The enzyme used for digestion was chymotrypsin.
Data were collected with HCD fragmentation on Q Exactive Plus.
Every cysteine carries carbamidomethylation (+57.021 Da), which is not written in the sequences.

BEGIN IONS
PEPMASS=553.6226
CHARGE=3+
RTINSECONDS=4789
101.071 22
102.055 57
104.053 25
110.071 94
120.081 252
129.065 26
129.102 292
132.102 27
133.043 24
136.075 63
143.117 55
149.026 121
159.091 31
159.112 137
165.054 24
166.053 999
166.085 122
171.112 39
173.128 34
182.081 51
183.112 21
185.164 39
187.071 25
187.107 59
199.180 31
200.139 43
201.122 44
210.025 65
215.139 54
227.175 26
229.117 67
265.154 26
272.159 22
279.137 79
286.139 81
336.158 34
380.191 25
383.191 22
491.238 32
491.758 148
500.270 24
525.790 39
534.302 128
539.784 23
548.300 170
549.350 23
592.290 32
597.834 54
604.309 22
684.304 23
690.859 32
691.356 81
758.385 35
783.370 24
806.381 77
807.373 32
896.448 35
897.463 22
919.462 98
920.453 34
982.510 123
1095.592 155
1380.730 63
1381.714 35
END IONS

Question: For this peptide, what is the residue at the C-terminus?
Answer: The residue is methionine (M).

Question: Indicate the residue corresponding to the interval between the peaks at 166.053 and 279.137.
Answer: The separation is 113.084, consistent with leucine or isoleucine (L/I) at residue mass 113.084.

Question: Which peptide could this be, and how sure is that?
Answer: {"AKVIHDNFGIVEGLM(+15.99)": 0.99}

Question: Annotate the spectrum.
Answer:
m/z 102.055: Imm-E
m/z 104.053: Imm-M
m/z 110.071: Imm-H
m/z 120.081: Imm-F
m/z 143.117: int. GI-CO
m/z 166.053: y1
m/z 171.112: int. GI
m/z 183.112: b2-NH3
m/z 187.071: int. EG
m/z 200.139: b2
m/z 201.122: int. VE-CO
m/z 215.139: y2-CH4SO
m/z 229.117: int. VE
m/z 272.159: y3-CH4SO
m/z 279.137: y2
m/z 286.139: int. VEG
m/z 336.158: y3
m/z 491.758: b9++
m/z 500.270: y5-CH4SO
m/z 539.784: b10-NH3++
m/z 548.300: b10++
m/z 549.350: b5
m/z 597.834: b11++
m/z 982.510: b9
m/z 1095.592: b10
m/z 1380.730: b13